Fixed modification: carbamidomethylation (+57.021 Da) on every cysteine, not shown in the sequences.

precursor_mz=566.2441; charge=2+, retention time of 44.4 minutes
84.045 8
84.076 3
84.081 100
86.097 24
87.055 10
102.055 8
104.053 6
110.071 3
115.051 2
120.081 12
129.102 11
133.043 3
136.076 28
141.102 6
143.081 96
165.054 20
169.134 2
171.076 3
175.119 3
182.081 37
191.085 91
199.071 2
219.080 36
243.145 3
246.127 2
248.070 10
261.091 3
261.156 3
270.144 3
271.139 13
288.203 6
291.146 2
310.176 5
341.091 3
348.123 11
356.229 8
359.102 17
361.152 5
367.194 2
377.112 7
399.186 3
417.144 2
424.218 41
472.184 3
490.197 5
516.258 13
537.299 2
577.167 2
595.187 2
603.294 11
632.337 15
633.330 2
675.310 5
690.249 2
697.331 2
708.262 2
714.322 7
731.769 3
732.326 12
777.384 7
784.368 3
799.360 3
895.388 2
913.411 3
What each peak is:
  84.045 Imm-E-H2O
  86.097 Imm-L/I
  102.055 Imm-E
  104.053 Imm-M
  133.043 Imm-C(cam)
  136.076 Imm-Y
  182.081 y(1)
  191.085 a(2)
  219.080 b(2)
  348.123 b(3)
  359.102 ESC-H2O internal
  361.152 SCL internal
  377.112 ESC internal
  417.144 b(4)-H2O
  424.218 y(2)
  490.197 ESCL internal
  516.258 CLK[GG] internal
  537.299 y(3)
  577.167 b(5)-H2O
  595.187 b(5)
  603.294 SCLK[GG] internal
  690.249 b(6)-H2O
  697.331 y(4)
  708.262 b(6)
  784.368 y(5)
  895.388 y(6)-H2O
  913.411 y(6)
Peptide call: SMESCLK[GG]Y, 0.99
Mods: a diglycine remnant of ubiquitin on K7 | Elemental formula: C46H74N12O17S2 | Bond coverage: 6 of 7 | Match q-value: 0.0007 | Termini: one end was not made by the enzyme

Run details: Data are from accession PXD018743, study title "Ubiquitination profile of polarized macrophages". Organism(s): Mus musculus. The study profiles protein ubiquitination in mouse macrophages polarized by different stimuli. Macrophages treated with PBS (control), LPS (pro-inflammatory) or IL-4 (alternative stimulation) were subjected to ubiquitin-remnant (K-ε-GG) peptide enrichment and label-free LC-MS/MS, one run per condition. Recorded for this sample: material: macrophages; treatment: lipopolysaccharide; extract: K-ε-GG ubiquitin remnant peptide enrichment. enzyme=trypsin. Spectra were acquired by HCD fragmentation; the instrument was Q Exactive.